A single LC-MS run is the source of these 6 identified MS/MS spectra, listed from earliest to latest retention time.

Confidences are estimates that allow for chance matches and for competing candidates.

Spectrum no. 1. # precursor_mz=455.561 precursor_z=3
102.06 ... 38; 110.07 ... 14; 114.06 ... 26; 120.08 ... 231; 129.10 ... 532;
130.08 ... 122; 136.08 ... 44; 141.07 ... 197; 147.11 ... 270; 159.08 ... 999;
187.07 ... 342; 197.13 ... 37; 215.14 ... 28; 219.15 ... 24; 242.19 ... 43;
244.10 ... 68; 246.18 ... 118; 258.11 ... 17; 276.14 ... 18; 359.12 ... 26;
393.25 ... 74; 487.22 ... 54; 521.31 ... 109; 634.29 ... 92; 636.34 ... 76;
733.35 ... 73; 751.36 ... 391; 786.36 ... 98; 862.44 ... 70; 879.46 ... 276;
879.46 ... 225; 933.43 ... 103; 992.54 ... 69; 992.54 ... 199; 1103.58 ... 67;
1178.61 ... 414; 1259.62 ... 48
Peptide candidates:
  DAGEIKDDGAFVK | 99%
Elemental formula: C59H93N15O22
Theoretical neutral mass: 1363.6620 Da
Fragment ions: {"159.08": "a2", "1178.61": "y11", "751.36": "y7", "187.07": "b2", "879.46": "y8", "147.11": "y1", "120.08": "imm F", "992.54": "y9", "246.18": "y2", "521.31": "y5", "636.34": "y6", "393.25": "y3", "733.35": "y7-H2O", "862.44": "y8-NH3", "1103.58": "y10-H2O", "242.19": "internal-IK", "102.06": "imm E", "197.13": "y3²⁺", "359.12": "internal-DDGA", "276.14": "internal-GAF", "258.11": "internal-AGE"}

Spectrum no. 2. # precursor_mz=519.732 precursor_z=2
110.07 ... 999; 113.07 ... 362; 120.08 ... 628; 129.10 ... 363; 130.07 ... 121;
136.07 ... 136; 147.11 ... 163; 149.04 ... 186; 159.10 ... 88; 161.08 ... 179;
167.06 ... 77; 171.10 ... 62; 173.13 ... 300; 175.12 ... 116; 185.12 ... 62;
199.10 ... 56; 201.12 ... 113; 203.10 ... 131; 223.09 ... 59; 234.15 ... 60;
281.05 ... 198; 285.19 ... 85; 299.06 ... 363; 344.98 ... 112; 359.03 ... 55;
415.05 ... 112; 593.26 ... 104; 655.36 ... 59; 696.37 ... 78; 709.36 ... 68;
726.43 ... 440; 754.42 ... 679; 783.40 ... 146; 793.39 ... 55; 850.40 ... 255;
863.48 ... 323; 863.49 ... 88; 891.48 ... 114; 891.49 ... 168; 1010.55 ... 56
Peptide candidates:
  GMGSLDAMEK | 90%
Elemental formula: C41H71N11O16S2
Theoretical neutral mass: 1037.4522 Da
Fragment ions: {"850.40": "y8", "161.08": "a2", "593.26": "y5", "793.39": "y7"}

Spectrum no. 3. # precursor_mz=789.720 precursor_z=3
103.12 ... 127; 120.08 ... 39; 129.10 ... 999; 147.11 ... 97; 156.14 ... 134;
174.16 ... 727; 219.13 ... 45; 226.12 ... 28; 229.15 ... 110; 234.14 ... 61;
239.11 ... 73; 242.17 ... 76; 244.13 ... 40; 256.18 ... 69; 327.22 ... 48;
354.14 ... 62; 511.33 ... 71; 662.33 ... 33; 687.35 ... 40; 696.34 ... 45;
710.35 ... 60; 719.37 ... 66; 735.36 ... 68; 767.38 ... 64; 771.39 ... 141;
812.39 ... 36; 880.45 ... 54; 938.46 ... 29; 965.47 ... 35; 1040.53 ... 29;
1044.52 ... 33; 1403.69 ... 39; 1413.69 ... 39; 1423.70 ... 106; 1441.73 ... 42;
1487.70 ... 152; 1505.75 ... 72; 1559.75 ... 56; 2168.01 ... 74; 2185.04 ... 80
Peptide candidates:
  THDVSGLGLPQAM(+15.99)GHEMSGIVSK | 90%
Elemental formula: C99H163N29O34S2
Theoretical neutral mass: 2366.1359 Da
Fragment ions: {"129.10": "y1-H2O", "1487.70": "y14", "1423.70": "y14-CH4SO", "239.11": "b2", "735.36": "y14-H2O²⁺", "767.38": "b8", "354.14": "b3", "234.14": "y2", "710.35": "b7", "880.45": "b9", "662.33": "b13²⁺", "1044.52": "y10"}

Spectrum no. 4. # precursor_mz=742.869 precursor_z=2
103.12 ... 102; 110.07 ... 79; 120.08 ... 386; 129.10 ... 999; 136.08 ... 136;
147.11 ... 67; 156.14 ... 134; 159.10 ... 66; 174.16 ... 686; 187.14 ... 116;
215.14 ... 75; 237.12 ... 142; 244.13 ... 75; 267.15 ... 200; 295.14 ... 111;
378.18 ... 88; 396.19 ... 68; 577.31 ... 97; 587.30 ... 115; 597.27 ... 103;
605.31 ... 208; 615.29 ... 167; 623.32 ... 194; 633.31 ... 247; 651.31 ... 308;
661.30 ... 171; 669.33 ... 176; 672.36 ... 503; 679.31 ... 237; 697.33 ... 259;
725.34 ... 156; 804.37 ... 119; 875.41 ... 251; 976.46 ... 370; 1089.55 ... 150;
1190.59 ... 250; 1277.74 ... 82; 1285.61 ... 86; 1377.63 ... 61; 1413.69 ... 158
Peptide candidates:
  FFTLTAEEIEER | 99%
Elemental formula: C67H101N15O23
Theoretical neutral mass: 1483.7195 Da
Fragment ions: {"120.08": "imm F", "976.46": "y8", "875.41": "y7", "1190.59": "y10", "267.15": "a2", "669.33": "y11²⁺", "1089.55": "y9", "804.37": "y6", "295.14": "b2", "378.18": "b3-H2O", "396.19": "b3"}

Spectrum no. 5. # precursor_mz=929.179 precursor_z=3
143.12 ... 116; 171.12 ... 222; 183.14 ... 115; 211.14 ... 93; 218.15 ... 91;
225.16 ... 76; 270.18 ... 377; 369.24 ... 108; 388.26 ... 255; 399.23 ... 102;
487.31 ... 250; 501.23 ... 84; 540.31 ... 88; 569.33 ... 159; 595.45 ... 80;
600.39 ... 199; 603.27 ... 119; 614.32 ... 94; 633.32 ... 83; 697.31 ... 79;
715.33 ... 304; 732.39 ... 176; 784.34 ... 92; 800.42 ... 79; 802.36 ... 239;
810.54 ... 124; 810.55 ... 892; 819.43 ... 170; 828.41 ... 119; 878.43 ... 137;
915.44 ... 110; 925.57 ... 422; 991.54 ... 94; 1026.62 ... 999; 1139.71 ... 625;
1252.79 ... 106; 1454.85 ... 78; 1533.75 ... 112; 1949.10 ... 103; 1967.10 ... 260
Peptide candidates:
  GIVVEAYSPLGSGTSDIITDPIIVGLAK | 90%
Elemental formula: C126H209N29O41
Theoretical neutral mass: 2784.5161 Da
Fragment ions: {"1026.62": "y10", "1139.71": "y11", "925.57": "y9", "270.18": "b3", "1967.10": "y20", "388.26": "y4", "732.39": "b7", "819.43": "b8", "569.33": "b6", "810.54": "y8", "143.12": "a2", "1533.75": "b16", "369.24": "b4", "1252.79": "y12", "1949.10": "y20-H2O", "211.14": "internal-PL", "218.15": "y2", "1454.85": "y14"}

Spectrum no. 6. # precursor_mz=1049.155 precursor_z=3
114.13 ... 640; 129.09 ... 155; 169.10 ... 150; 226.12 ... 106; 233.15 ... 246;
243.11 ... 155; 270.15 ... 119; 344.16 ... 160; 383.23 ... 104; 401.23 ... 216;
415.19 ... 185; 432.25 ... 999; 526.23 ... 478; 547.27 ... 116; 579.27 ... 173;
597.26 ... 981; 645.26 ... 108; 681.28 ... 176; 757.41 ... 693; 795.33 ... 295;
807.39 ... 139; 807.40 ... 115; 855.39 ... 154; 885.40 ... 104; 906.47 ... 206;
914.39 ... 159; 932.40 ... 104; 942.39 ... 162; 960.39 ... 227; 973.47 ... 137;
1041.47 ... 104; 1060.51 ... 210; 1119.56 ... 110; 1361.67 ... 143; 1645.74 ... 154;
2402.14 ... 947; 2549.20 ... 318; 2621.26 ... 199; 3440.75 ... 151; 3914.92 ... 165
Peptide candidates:
  (-17.03)-QATGGQAFPQMVFDHWSTLSTDPLDPSTK | 90%
Elemental formula: C140H205N35O46S
Theoretical neutral mass: 3144.4499 Da
Fragment ions: {"432.25": "y4", "597.26": "b7", "2402.14": "y21", "757.41": "y7", "526.23": "b6", "2549.20": "y22", "1060.51": "y10", "344.16": "internal-TGGQ", "1361.67": "y13", "547.27": "y5", "226.12": "internal-PQ"}

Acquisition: The digestion used trypsin.